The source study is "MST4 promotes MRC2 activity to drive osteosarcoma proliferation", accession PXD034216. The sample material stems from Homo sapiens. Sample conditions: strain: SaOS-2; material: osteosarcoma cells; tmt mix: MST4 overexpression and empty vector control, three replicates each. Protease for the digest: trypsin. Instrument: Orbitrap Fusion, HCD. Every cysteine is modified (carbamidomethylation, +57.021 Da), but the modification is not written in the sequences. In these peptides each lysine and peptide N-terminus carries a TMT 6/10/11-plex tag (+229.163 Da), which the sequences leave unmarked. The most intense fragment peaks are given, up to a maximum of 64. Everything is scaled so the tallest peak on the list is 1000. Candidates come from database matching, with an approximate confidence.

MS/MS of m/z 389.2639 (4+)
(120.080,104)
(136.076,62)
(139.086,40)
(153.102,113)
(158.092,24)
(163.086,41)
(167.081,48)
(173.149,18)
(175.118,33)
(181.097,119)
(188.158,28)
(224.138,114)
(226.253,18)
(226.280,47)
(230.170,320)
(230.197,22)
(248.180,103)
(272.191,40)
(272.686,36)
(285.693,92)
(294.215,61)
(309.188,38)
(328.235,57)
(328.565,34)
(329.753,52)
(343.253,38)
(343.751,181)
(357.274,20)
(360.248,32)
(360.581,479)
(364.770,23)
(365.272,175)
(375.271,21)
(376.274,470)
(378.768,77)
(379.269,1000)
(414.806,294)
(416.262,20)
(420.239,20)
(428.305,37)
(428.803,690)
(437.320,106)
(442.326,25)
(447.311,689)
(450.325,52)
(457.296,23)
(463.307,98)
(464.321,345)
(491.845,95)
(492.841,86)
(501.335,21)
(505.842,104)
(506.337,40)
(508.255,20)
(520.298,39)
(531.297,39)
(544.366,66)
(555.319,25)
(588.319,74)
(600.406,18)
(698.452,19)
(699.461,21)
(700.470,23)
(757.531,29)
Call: KVAVAT(-h2o)PAK, very likely, 90%
Modified residues: dehydration on T6; Calculated monoisotopic mass: 1553.0273 Da; Error: -0.5 ppm; Explained intensity: 58%; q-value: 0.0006; Source protein: Nucleolin (NCL, P19338); Location: 71-79; Species: Homo sapiens; Order not shown by the fragments: none
Peak assignments:
379.27 → b3²⁺
428.80 → b4²⁺
447.31 → y2
376.27 → y1
464.32 → b5²⁺
230.17 → whole tag
343.75 → b2²⁺
181.10 → int. T(-h2o)P
153.10 → int. T(-h2o)P-CO
505.84 → b6²⁺
544.37 → y3
294.22 → b1²⁺
163.09 → int. T(-h2o)P-H2O
272.69 → y3²⁺
757.53 → b3